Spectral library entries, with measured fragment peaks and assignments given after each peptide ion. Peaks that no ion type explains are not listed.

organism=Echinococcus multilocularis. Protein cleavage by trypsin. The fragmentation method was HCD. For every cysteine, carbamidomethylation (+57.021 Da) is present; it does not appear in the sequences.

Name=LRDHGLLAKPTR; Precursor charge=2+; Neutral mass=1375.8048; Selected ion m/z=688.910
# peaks
110.072, 219 <imm. H>
112.088, 111 <imm. R-NH3>
157.108, 103 <y1-H2O>
158.092, 84 <y1-NH3>
175.119, 748 <y1>
253.166, 398 <b2-NH3>
259.142, 67 <y2-NH3>
270.192, 210 <b2>
338.181, 59 <b6-NH3 2+>
356.194, 220 <y3-NH3>
373.218, 303 <y3>
385.219, 656 <b3>
403.245, 59 <b7 2+>
496.806, 129 <y9 2+>
501.317, 100 <y4>
522.278, 69 <b4>
554.320, 73 <y10 2+>
562.273, 75 <b5-NH3>
572.351, 77 <y5>
623.850, 92 <y11-NH3 2+>
675.359, 103 <b6-NH3>
679.907, 449 <precursor-H2O 2+>
680.399, 1000 <precursor-NH3 2+>
685.434, 164 <y6>
788.439, 125 <b7-NH3>
798.515, 92 <y7>
805.468, 85 <b7>
838.517, 61 <y8-NH3>
855.538, 251 <y8>
859.477, 59 <b8-NH3>
876.498, 114 <b8>
992.601, 658 <y9>
1004.603, 401 <b9>
1090.610, 92 <y10-NH3>
1107.632, 286 <y10>
1184.669, 84 <b11-H2O>
END
Confidence in the match: 0.99

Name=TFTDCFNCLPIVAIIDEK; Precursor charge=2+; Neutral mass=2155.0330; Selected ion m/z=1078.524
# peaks
221.128, 646 <a2>
249.123, 379 <b2>
258.146, 228 <y2-H2O>
276.156, 328 <y2>
284.196, 85 <int(IVA)>
310.212, 181 <int(PIV)>
332.162, 81 <b3-H2O>
350.176, 105 <b3>
377.113, 129 <int(TDC)>
381.251, 355 <int(PIVA)>
391.185, 384 <y3>
422.147, 153 <int(CFN)>
494.332, 372 <int(PIVAI)>
504.268, 448 <y4>
607.420, 126 <int(PIVAII)>
617.353, 307 <y5>
688.389, 461 <y6>
787.464, 236 <y7>
997.593, 1000 <y9>
1110.676, 130 <y10>
END
Confidence in the match: 0.99

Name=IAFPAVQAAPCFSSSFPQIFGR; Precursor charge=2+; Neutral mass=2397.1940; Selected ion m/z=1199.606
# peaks
169.097, 442 <int(PA)>
175.119, 69 <y1>
185.128, 122 <b2>
200.103, 69 <int(QA)>
226.118, 51 <int(PQ)>
228.135, 74 <int(VQ)>
232.141, 123 <y2>
240.134, 46 <int(AAP)>
245.128, 57 <int(FP)>
268.165, 395 <int(PAV)>
271.139, 82 <int(QAA)>
299.172, 84 <int(AVQ)>
316.165, 166 <int(AFP)>
332.196, 56 <b3>
339.202, 135 <int(PQI)>
370.208, 53 <int(AVQA)>
379.207, 180 <y3>
396.223, 351 <int(PAVQ)>
415.233, 63 <int(FPAV)>
467.261, 212 <int(PAVQA)>
472.290, 47 <a5>
486.271, 133 <int(FPQI)>
492.292, 61 <y4>
500.285, 72 <b5>
538.299, 210 <int(PAVQAA)>
543.290, 54 <int(PQIFG)>
599.355, 78 <b6>
717.403, 416 <y6>
798.449, 47 <b8>
864.474, 90 <y7>
951.504, 76 <y8>
1038.537, 70 <y9>
1125.574, 95 <y10>
1272.631, 65 <y11>
1529.719, 1000 <y13>
1600.754, 233 <y14>
1671.785, 184 <y15>
1799.855, 126 <y16>
END
Confidence in the match: 0.99

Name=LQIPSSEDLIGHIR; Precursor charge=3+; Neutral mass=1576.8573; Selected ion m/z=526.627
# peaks
110.072, 123 <imm. H>
175.119, 408 <y1>
214.154, 111 <a2>
225.123, 256 <b2-NH3>
242.150, 1000 <b2>
243.156, 75 <b2 isotope>
288.203, 74 <y2>
425.266, 125 <y3>
482.283, 509 <y4>
516.192, 167 <int(PSSED)>
595.368, 232 <y5>
612.323, 249 <y11 2+>
708.453, 217 <y6>
823.478, 203 <y7>
952.518, 91 <y8>
1039.550, 250 <y9>
1126.582, 323 <y10>
1223.628, 62 <y11>
END
Confidence in the match: 0.99